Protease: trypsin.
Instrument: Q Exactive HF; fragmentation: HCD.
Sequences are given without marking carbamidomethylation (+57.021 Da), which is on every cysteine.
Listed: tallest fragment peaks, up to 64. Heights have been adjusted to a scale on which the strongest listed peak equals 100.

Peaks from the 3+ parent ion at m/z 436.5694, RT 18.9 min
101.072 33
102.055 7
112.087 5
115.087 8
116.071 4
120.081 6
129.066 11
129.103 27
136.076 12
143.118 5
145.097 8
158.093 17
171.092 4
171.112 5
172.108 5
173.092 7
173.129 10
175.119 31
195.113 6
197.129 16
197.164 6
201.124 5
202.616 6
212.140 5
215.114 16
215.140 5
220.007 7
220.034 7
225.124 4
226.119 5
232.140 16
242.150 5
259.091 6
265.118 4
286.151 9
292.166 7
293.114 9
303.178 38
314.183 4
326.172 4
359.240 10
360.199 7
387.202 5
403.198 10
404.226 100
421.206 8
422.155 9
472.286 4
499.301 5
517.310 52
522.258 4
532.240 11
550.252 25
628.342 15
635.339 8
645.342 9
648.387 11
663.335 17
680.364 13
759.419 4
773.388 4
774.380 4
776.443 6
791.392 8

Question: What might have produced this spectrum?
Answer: KYEELQITAGR
Probability: 0.99

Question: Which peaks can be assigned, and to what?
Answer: y4 at 404.226; y5 at 517.310; y3 at 303.178; imm Q at 101.072; y1 at 175.119; b4 at 550.252; b5 at 663.335; y1-NH3 at 158.093; internal IT-H2O at 197.129; y2 at 232.140; y2-NH3 at 215.114; y6-NH3 at 628.342; imm Y at 136.076; b4-H2O at 532.240; internal AG at 129.066; b3-H2O at 403.198; y3-NH3 at 286.151; internal YEE at 422.155; internal YE at 293.114; b6 at 791.392; internal TA-CO at 145.097; a5 at 635.339; b3 at 421.206; internal TA at 173.092; b2 at 292.166; imm E at 102.055; y4++ at 202.616; internal EE at 259.091; internal LQ at 242.150; y5-H2O at 499.301; imm R-NH3 at 112.087; internal IT at 215.140; y4-NH3 at 387.202; b6-H2O at 773.388; a4 at 522.258; internal YE-CO at 265.118; y6-H2O++ at 314.183